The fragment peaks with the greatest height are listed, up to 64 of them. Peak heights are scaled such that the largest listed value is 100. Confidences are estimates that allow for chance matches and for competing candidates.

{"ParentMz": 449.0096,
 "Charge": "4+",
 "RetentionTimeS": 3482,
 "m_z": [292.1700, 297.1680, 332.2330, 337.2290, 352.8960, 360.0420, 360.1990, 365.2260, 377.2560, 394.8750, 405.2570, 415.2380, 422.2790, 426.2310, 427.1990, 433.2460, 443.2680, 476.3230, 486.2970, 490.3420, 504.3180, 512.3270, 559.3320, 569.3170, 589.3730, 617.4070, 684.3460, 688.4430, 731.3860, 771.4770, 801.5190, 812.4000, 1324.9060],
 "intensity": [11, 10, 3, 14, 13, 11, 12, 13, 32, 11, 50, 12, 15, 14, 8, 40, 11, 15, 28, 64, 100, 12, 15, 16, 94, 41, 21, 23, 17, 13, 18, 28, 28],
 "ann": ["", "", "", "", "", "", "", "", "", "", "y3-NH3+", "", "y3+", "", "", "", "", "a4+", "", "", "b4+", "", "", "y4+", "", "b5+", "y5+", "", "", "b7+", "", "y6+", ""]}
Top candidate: VIKYLPGPLQDM(ox)FKK (50%); else VLKYLPGPLQDM(ox)FKK (50%)
Observed mass: 1792.009 Da

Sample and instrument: Sample from Camelus dromedarius. Sample conditions: run type: fraction series; material: supraoptic nucleus; setting: winter; extract: aqueous 2,5-dihydroxybenzoic acid extract, C18 HPLC fraction. No digest: the peptides were measured without adding a protease. The experiment used impact HD as its mass spectrometer.